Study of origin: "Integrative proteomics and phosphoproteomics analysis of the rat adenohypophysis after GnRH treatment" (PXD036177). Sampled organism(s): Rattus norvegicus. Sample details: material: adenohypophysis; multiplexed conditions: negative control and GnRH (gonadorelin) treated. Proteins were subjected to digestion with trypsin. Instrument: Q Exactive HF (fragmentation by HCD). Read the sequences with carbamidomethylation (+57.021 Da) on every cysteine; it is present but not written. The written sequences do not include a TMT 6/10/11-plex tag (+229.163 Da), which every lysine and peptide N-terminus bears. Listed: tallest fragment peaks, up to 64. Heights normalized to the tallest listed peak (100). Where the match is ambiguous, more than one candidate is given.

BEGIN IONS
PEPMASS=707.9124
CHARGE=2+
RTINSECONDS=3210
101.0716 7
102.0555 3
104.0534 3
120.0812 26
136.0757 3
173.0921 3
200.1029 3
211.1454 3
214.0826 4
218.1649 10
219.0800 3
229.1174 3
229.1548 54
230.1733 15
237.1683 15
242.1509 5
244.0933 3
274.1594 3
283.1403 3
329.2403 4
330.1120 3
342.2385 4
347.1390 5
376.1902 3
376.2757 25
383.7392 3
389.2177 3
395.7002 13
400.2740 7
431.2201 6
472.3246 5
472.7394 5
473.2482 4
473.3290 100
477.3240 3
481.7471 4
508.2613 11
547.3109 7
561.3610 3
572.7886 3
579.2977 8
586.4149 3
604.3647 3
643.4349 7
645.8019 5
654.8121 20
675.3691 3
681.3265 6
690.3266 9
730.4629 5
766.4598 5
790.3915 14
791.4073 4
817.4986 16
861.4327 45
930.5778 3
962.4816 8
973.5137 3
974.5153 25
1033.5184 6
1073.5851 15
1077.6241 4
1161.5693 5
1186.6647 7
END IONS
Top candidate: YDAPGGAIVLPL [confident]
Theoretical neutral mass: 1413.8071 Da
Share of listed intensity explained: 32%
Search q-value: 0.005
From protein: FRAS1 related extracellular matrix 2 (Frem2, D3ZG74)
Observed mass: 1413.810 Da
Stretches of unproven order: Y1-D2, P4-G6, P11-L12
Peaks accounted for: 136.08 (imm(Y)) | 211.15 (y2-H2O) | 229.15 (y2) | 242.15 (int(GAI)) | 283.14 (int(APGG)) | 342.24 (y3) | 508.26 (b2) | 579.30 (b3) | 790.39 (b6) | 861.43 (b7) | 974.52 (b8) | 1073.59 (b9) | 1186.66 (b10)